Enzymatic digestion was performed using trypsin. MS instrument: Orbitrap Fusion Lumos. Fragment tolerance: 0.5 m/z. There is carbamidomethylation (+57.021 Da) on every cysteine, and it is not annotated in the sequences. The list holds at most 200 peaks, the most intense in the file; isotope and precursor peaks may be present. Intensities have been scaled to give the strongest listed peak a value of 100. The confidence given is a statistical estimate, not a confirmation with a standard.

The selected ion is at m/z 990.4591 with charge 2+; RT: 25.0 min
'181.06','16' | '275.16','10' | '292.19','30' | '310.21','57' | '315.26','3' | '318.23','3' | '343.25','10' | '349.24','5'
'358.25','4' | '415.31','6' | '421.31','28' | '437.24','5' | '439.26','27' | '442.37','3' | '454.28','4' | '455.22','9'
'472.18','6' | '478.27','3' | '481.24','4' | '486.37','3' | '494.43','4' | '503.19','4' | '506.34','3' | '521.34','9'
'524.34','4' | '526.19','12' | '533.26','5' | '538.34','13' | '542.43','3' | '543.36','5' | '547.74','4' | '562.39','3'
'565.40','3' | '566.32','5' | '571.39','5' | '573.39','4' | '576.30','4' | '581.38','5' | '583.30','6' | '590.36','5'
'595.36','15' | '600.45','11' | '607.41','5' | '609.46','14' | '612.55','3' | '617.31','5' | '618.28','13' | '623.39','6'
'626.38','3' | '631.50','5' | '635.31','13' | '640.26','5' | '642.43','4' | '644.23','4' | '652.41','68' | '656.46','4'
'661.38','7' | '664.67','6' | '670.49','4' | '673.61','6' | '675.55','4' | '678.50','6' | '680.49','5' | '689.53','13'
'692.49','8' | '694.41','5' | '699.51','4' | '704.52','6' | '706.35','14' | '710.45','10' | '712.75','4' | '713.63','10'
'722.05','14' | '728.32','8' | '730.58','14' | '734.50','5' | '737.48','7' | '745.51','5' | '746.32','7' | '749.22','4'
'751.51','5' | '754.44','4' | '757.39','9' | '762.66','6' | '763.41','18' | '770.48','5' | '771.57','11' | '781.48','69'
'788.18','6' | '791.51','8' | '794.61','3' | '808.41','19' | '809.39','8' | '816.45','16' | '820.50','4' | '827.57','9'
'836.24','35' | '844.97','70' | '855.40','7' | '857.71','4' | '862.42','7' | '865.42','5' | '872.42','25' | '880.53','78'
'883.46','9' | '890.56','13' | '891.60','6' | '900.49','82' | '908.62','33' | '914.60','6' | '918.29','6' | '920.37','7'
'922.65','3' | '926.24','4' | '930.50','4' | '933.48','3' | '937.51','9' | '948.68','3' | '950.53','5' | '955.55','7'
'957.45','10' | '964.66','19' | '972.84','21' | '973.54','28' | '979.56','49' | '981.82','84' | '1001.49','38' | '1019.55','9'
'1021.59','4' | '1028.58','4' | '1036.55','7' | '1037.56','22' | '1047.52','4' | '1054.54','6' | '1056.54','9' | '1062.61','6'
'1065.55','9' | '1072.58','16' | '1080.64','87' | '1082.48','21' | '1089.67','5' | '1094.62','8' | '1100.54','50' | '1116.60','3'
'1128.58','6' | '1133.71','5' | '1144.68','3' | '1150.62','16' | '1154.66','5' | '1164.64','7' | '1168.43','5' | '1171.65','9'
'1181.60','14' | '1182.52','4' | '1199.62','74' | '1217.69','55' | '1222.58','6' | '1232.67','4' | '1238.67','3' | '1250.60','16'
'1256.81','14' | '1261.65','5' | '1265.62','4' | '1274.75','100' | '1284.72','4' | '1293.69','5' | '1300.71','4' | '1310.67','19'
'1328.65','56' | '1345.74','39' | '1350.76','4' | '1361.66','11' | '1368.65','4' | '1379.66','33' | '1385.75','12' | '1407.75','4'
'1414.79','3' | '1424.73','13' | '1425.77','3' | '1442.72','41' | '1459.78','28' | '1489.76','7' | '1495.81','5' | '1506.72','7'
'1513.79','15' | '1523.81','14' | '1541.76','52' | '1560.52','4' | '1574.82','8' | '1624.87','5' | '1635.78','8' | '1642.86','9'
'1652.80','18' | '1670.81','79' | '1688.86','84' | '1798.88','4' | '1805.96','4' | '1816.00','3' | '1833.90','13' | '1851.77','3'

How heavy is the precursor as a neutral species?
Computed: 1978.904 Da. Method: (m/z − 1.00728) × 2.

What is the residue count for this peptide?
Number of residues: 19.

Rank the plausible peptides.
YQGGDNAGHTVVEGGVEYK
Confidence in the match: secure

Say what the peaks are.
310.21 [y2]; 439.26 [y3]; 538.34 [y4]; 595.36 [y5]; 652.41 [y6]; 781.48 [y7]; 880.53 [y8]; 979.56 [y9]; 1080.64 [y10]; 1217.69 [y11]; 609.46 [y11^2]; 1274.75 [y12]; 1345.74 [y13]; 1459.78 [y14]; 730.58 [y14^2]; 1574.82 [y15]; 816.45 [y16^2]; 1688.86 [y17]; 844.97 [y17^2]; 292.19 [b2]; 349.24 [b3]; 635.31 [b6]; 706.35 [b7]; 763.41 [b8]; 900.49 [b9]; 1001.49 [b10]; 1100.54 [b11]; 1199.62 [b12]; 1328.65 [b13]; 1385.75 [b14]; 1442.72 [b15]; 1541.76 [b16]; 771.57 [b16^2]; 1670.81 [b17]; 1833.90 [b18]; 421.31 [y3-18]; 1062.61 [y10-18]; 1798.88 [y18-18]; 275.16 [b2-17]; 503.19 [b5-18]; 617.31 [b6-18]; 618.28 [b6-17]; 746.32 [b8-17]; 883.46 [b9-17]; 1082.48 [b11-18]; 1181.60 [b12-18]; 1310.67 [b13-18]; 1368.65 [b14-17]; 1424.73 [b15-18]; 1523.81 [b16-18]; 1652.80 [b17-18]; 607.41 [a6]; 872.42 [a9]; 1072.58 [a11]; 1171.65 [a12]; 1513.79 [a16]; 1642.86 [a17]; 521.34 [b5 or y4-17]; 600.45 [b12^2 or y11-18^2]; 836.24 [b17^2 or y17-18^2]; 981.82 [prec-18^2]; 1425.77 [b15-18 iso1]

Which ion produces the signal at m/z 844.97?
The m/z 844.97 peak is y17^2, meaning the last 17 residues (GGDNAGHTVVEGGVEYK), charge 2+.

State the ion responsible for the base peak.
That's y12 at m/z 1274.75, in other words the last 12 residues (GHTVVEGGVEYK), charge 1+.

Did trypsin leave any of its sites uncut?
The peptide contains none.

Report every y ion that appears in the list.
y2, y3, y4, y5, y6, y7, y8, y9, y10, y11, y12, y13, y14, y15, y16 and y17.